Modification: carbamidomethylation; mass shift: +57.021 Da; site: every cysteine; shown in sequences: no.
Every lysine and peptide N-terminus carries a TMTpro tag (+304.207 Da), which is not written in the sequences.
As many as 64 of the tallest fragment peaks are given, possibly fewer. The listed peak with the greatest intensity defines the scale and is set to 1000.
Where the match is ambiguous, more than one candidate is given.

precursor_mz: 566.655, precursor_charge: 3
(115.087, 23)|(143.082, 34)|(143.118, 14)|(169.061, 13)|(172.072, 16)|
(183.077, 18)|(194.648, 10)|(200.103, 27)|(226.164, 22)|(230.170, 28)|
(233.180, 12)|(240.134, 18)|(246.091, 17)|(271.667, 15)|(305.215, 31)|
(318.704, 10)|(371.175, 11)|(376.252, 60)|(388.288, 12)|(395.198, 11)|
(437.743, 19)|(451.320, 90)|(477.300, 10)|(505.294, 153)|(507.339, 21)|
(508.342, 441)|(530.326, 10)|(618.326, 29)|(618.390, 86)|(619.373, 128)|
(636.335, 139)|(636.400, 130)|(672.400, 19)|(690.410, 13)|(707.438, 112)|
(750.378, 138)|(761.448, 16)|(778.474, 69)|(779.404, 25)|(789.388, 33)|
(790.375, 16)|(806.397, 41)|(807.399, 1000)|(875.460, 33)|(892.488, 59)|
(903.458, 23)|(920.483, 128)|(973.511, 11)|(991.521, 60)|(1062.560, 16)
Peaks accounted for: {"807.399": "b5", "508.342": "y2", "505.294": "b2", "636.335": "b3", "750.378": "b4", "636.400": "y3", "920.483": "b6", "619.373": "y3-NH3", "707.438": "y4", "451.320": "y1", "618.390": "y3-H2O", "778.474": "y5", "376.252": "b1", "991.521": "b7", "892.488": "a6", "143.082": "AA internal", "789.388": "b5-H2O", "305.215": "whole tag", "618.326": "b3-H2O", "200.103": "AQ internal", "779.404": "a5", "115.087": "AA-CO internal", "903.458": "b6-NH3", "226.164": "y1++", "246.091": "MN internal", "790.375": "b5-NH3", "1062.560": "b8", "172.072": "NG internal", "761.448": "y5-NH3", "690.410": "y4-NH3", "973.511": "b7-H2O", "477.300": "a2", "318.704": "y3++"}
Call: AEMNGLAAQGK
Probability correct: 99%
Other candidates: none
PTMs: only the fixed ones
Elemental formula: C60[13C]14H126N16[15N]4O22S
Calculated mass: 1696.9427 Da
Bond coverage: 10 of 10
Organism: Rattus norvegicus
Neutral mass: 1696.943 Da
Residues whose order the peaks leave open: none

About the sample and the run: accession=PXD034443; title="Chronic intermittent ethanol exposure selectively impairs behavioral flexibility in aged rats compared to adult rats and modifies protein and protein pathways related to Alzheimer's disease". Species: Rattus norvegicus. Sample conditions: material: hippocampus; time: young adult (8 weeks old at start); tmt mix: ethanol gavage and water gavage rats; fraction: 4. Protease: trypsin. The data come from Q Exactive HF.